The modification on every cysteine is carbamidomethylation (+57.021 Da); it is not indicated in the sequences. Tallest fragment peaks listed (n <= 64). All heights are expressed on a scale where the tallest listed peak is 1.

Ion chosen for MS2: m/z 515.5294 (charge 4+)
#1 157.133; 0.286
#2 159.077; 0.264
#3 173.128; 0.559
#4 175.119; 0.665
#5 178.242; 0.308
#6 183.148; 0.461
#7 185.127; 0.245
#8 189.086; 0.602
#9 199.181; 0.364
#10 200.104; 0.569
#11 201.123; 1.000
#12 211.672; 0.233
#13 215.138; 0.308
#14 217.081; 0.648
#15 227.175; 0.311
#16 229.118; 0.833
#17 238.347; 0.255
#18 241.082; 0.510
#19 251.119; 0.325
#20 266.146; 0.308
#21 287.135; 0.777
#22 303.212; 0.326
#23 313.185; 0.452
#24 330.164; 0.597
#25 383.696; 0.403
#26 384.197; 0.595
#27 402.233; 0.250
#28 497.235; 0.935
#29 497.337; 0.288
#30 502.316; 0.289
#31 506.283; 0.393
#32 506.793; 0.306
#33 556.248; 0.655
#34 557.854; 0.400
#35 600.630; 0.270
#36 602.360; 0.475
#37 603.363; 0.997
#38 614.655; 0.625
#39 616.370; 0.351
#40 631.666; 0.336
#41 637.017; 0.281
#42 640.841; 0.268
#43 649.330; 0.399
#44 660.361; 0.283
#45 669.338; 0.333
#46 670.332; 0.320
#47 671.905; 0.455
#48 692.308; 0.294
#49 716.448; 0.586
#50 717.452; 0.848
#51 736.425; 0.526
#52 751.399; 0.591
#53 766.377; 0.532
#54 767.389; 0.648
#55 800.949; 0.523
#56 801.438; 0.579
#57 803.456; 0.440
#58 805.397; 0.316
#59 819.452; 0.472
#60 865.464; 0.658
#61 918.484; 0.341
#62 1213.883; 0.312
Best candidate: ISEEEELDTKLTRIPSAK
Reliability: 0.99
PTMs: none
Theoretical neutral mass: 2058.0845 Da
Share of listed intensity explained: 21%
Bond coverage: 9 of 17
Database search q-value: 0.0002
Source protein: Astrocytic phosphoprotein PEA-15 (Pea15, Q62048)
Protein positions: 89-106
Species: Mus musculus
Precursor neutral mass: 2058.088 Da
Assigned peaks:
- 402.233: y4
- 557.854: y10²⁺
- 671.905: y12²⁺ +LD
- 736.425: y13²⁺ +E
- 800.949: y14²⁺ +E
- 865.464: y15²⁺ +E
- 649.330: y17³⁺ +SE
- 201.123: b2 +IS
- 330.164: b3 +E
- 614.655: b16³⁺
- 173.128: a2

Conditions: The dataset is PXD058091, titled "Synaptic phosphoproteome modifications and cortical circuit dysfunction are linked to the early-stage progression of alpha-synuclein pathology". Taxonomy: Mus musculus. Mice were injected in the cortex or striatum with mouse alpha-synuclein preformed fibrils (PFFs) or monomeric alpha-synuclein as control to model early synucleinopathy. Phosphoproteomics of sensorimotor cortex homogenates 3 months post-injection compares PFF- versus monomer-injected animals for each injection site. Recorded for this sample: strain: C57; material: sensorimotor cortex homogenate; treatment: alpha-synuclein preformed fibrils; time: 3 months post-injection; extract: phosphopeptide enrichment (PolyMAC). Enzymatic digestion was performed using trypsin. Instrument and fragmentation method: Orbitrap Fusion Lumos, HCD.